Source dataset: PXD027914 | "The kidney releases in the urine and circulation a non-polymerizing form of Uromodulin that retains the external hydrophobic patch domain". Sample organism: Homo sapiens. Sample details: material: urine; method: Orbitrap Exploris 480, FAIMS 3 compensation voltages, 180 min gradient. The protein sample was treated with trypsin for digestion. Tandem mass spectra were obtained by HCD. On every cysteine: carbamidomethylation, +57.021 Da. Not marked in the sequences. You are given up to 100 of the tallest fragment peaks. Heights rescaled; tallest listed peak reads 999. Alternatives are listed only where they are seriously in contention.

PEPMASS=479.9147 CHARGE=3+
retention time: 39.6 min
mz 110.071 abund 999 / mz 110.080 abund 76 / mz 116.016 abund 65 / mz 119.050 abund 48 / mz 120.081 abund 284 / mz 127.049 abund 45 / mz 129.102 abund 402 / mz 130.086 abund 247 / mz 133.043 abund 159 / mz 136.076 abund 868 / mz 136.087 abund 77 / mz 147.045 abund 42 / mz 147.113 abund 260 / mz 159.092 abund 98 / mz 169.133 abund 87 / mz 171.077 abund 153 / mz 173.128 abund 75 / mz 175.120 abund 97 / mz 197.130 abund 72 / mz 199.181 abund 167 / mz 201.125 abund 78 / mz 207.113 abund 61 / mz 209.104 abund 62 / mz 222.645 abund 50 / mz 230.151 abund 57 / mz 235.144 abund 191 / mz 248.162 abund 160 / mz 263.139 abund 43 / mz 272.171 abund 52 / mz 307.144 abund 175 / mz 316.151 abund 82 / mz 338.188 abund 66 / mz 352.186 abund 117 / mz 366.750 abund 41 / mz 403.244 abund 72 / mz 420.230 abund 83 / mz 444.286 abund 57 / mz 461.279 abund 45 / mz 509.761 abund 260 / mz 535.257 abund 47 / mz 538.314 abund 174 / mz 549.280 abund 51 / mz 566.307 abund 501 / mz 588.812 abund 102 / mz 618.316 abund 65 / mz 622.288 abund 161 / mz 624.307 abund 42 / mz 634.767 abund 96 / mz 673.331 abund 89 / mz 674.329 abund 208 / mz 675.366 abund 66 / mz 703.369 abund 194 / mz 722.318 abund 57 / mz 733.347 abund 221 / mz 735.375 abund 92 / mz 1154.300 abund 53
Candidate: RFVYHLSDLCK
Conf.: 0.99
PTMs: only the fixed ones
Formula: C65H100N18O17S
Monoisotopic mass: 1436.7235 Da
Share of listed intensity explained: 68%
Source protein: Immunoglobulin J chain (JCHAIN, P01591)
Organism: Homo sapiens
Peak identities: 147.113 [y1]; 307.144 [y2]; 420.230 [y3]; 535.257 [y4]; 622.288 [y5]; 735.375 [y6]; 403.244 [b3]; 566.307 [b4]; 703.369 [b5]; 352.186 [b5²⁺]; 509.761 [b8²⁺]; 129.102 [y1-H2O]; 130.086 [y1-NH3]; 549.280 [b4-NH3]; 538.314 [a4]; 173.128 [internal LS-CO]; 201.125 [internal LS]; 235.144 [internal VY-CO]; 263.139 [internal VY]; 316.151 [internal LSD]; 110.071 [imm(H)]; 120.081 [imm(F)]; 133.043 [imm(C(cam))]; 136.076 [imm(Y)]